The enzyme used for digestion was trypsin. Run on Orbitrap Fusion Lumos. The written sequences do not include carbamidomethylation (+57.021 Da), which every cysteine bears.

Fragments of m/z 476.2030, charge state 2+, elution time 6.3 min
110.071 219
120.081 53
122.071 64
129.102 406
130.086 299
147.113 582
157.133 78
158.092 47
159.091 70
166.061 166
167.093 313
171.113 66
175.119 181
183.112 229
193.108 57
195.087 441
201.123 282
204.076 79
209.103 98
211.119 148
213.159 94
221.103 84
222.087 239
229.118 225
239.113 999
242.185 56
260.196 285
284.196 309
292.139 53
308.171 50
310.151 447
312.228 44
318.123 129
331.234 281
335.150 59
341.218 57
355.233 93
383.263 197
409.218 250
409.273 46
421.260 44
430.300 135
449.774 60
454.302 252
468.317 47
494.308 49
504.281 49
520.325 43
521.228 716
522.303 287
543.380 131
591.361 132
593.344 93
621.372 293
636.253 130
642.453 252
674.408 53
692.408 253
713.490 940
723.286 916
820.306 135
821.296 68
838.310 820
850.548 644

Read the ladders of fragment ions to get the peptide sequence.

The precursor at m/z 476.2030 with charge 2+ has a neutral mass of 950.391 Da.

From a start of water plus a proton (19.018), the y ions read from the C-terminal end:
y1 175.119: +156.101 = R
y2 335.150: +160.031 = C(+57.02)
y3 521.228: +186.078 = W
y4 636.253: +115.025 = D
y5 723.286: +87.033 = S
y6 838.310: +115.024 = D
Subtracting the last y ion from MH+: 113.09 = L/I

The assignment is LDSDWCR, and calculation gives its mass as 950.392 Da. Note that the steps do not separate L from I.

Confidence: very strong
Ions assigned:
158.092 y1-NH3+
159.091 imm W
175.119 y1+
201.123 a2+
229.118 b2+
318.123 y2-NH3+
335.150 y2+
521.228 y3+
636.253 y4+
723.286 y5+
820.306 y6-H2O+
821.296 y6-NH3+
838.310 y6+